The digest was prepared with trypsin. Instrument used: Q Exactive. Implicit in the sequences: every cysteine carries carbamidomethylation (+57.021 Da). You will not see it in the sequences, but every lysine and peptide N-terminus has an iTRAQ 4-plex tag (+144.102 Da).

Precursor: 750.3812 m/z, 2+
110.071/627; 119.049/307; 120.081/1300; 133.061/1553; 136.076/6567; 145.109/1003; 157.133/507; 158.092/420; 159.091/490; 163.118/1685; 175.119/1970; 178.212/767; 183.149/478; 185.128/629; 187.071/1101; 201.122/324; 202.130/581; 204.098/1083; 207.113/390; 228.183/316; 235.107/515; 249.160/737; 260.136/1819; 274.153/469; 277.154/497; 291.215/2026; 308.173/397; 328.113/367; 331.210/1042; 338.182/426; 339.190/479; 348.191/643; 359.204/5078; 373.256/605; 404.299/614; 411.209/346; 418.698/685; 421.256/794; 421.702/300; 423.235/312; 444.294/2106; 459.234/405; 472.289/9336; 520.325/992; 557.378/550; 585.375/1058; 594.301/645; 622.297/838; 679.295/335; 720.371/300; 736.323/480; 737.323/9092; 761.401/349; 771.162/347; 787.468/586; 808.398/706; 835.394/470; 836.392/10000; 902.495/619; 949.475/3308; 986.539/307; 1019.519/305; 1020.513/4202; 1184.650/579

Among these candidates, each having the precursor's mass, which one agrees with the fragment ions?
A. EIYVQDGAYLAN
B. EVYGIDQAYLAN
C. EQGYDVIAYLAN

C fits best. The b and y ions that match come to 5 for A, 5 for B and 9 for C.

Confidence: 99%
Peak assignments:
836.39 → b6
737.32 → b5
136.08 → imm Y
1020.51 → b8
949.48 → b7
133.06 → y1
187.07 → y2-NH3
204.10 → y2
145.11 → tag ion
622.30 → b4
249.16 → internal YL-CO
808.40 → a6
594.30 → a4
348.19 → internal IAY
185.13 → internal IA
235.11 → internal AY
157.13 → internal IA-CO
277.15 → internal YL
274.15 → b1
459.23 → b3
207.11 → internal AY-CO